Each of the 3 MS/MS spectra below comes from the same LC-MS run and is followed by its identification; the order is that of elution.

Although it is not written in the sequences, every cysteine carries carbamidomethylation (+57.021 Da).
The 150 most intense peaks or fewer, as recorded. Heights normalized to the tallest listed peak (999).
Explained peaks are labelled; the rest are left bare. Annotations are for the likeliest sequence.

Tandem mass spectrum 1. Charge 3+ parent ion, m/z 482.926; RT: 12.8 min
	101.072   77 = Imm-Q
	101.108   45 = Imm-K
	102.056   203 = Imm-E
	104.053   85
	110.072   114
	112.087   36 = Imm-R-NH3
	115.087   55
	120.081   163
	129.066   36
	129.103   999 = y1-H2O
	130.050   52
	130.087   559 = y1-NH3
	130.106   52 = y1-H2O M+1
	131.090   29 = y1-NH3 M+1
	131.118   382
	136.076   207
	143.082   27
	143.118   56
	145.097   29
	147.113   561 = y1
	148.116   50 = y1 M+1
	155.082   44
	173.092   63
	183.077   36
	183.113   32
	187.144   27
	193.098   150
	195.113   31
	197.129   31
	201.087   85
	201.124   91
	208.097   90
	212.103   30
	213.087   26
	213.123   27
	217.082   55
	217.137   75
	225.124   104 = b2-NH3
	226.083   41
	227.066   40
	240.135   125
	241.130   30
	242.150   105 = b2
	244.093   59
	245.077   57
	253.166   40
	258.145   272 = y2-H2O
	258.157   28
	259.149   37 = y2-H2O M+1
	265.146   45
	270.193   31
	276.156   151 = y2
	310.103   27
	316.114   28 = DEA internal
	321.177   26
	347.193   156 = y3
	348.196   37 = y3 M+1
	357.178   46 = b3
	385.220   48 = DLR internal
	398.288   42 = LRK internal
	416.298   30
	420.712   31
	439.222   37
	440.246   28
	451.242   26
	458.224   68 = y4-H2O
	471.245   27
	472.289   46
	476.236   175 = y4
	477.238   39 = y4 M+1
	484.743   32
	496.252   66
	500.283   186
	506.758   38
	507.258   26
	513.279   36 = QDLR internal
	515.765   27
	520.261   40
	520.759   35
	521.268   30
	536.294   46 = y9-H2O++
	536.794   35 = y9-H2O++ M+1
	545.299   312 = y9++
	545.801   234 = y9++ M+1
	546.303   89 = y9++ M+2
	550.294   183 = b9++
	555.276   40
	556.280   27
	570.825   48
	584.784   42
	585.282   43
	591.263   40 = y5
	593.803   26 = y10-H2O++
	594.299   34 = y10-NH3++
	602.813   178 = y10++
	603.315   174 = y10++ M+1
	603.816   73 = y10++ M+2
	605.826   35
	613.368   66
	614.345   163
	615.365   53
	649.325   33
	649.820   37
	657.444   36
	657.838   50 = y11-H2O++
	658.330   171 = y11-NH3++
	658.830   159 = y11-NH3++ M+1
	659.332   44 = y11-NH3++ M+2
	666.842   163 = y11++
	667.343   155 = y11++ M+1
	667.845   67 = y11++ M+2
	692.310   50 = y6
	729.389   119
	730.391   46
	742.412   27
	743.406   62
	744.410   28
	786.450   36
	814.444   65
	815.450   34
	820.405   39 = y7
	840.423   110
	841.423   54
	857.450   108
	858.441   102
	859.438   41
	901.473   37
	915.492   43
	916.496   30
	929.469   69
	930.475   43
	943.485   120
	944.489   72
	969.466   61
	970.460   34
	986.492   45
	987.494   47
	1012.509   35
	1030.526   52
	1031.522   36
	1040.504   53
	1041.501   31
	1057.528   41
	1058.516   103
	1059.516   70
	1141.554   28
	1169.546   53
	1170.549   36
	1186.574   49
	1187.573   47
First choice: LQDLRKTDEAEK at M+1 - 0.99
Calculated mass: 1444.7522 Da | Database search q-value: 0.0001

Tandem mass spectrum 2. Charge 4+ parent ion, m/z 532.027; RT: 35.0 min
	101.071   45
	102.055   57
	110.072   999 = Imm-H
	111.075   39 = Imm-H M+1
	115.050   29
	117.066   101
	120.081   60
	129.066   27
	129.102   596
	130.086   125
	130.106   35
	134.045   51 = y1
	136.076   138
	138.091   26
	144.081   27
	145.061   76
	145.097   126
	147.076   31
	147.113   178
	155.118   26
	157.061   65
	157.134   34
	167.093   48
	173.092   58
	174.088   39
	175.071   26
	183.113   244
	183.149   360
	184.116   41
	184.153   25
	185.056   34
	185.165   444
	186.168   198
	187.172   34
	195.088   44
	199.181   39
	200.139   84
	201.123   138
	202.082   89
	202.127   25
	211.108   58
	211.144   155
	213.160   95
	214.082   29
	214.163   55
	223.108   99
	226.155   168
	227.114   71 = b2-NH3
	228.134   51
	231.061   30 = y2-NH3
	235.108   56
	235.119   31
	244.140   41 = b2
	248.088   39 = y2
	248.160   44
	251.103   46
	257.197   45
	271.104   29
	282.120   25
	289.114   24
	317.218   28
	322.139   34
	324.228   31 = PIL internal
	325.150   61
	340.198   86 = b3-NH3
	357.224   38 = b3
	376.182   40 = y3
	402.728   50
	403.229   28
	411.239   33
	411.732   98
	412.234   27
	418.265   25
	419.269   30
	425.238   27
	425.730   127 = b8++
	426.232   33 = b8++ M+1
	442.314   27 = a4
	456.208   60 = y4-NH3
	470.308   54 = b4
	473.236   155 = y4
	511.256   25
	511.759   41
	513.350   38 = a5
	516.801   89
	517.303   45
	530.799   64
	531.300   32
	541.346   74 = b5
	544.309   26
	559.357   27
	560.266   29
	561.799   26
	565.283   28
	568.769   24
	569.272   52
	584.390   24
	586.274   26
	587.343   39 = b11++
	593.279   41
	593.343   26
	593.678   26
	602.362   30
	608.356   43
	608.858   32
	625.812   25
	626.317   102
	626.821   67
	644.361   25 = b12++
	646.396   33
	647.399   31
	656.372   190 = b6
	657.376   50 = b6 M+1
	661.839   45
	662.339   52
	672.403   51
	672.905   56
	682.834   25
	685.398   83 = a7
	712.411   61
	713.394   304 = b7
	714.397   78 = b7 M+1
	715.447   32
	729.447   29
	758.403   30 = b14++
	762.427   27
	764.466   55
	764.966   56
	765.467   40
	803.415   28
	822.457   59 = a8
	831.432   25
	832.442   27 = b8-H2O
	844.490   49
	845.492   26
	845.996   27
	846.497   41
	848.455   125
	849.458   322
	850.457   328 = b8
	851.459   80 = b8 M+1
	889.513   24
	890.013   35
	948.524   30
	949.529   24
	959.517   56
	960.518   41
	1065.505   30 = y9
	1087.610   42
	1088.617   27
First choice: SRLLAN[Deamidated]GHPILNNNHPKND - 0.99
Calculated mass: 2124.0824 Da | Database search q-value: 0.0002

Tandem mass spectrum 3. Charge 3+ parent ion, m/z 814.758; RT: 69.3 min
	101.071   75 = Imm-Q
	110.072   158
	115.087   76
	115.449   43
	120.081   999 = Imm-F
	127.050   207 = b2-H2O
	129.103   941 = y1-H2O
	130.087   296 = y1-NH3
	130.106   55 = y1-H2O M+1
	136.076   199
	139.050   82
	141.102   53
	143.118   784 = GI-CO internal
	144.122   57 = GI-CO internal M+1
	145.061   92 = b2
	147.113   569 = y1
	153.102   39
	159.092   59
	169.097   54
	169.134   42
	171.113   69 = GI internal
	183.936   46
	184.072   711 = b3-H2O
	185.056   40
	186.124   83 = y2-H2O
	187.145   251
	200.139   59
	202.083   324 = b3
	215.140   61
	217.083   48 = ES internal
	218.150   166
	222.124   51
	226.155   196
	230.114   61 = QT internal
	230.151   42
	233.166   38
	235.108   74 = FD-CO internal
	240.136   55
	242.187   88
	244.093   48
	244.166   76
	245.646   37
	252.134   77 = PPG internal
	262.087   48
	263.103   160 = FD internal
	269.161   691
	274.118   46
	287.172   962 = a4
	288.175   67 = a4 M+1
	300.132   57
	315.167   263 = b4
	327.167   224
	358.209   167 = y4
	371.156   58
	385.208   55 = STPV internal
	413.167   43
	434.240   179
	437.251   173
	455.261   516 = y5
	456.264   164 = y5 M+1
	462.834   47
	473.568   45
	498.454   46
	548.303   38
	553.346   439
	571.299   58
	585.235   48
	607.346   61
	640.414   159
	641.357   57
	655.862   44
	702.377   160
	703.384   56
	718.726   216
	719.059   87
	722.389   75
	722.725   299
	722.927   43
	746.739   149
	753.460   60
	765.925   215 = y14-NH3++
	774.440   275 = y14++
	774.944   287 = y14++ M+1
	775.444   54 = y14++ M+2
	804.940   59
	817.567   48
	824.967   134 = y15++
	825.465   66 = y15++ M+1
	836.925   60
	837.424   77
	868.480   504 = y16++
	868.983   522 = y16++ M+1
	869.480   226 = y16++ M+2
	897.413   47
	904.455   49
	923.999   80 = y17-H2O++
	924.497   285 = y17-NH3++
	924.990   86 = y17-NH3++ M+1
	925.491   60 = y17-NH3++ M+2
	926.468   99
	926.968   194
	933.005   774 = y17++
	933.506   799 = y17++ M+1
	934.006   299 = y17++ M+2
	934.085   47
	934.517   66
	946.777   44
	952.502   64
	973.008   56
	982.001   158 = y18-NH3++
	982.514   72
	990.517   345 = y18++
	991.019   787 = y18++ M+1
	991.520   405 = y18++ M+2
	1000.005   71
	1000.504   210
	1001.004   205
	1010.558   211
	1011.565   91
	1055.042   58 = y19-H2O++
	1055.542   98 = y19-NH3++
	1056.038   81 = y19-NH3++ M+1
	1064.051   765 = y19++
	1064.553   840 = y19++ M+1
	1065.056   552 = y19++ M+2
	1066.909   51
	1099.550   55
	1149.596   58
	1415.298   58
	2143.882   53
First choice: GSGIFDESTPVQTRQRLNPPGGK at M+1 - 0.99
Calculated mass: 2440.2459 Da | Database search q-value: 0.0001

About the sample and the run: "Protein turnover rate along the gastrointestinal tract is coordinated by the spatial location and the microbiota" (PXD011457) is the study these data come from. The sample originates from Mus musculus. The study measures protein turnover and expression of intestinal epithelial cell proteins in mice by in vivo stable isotope labelling over time. Five intestinal segments are compared, and germ-free mice are compared with conventionally raised mice. Conditions of this sample: fraction: SAX fraction pH 11. For digestion, trypsin was used. Fragmentation mode: HCD.